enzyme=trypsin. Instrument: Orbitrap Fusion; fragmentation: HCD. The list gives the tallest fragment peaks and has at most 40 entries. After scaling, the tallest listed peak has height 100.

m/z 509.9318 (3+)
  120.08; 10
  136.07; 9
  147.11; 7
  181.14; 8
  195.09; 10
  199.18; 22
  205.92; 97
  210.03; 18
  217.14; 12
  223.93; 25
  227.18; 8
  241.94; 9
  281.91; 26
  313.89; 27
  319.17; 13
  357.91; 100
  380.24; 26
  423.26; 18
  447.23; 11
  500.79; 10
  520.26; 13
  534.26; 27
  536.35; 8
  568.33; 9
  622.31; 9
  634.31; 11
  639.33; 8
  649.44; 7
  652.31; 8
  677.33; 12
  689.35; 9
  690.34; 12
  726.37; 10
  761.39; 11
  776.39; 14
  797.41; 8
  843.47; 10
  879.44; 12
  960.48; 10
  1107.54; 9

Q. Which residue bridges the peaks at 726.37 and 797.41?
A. Difference 71.04, in line with alanine (A) (residue mass 71.04).

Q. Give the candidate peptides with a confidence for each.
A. IIGHFYASQMAQR(+6.02)
Conf.: very high, 99%

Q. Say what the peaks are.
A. 120.08 imm F; 136.07 imm Y; 181.14 y1; 199.18 a2; 227.18 b2; 380.24 y3; 568.33 b5; 622.31 y5-NH3; 639.33 y5; 726.37 y6; 797.41 y7; 960.48 y8; 1107.54 y9

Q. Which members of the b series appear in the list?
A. b2 and b5.

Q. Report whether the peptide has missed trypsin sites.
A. There are none.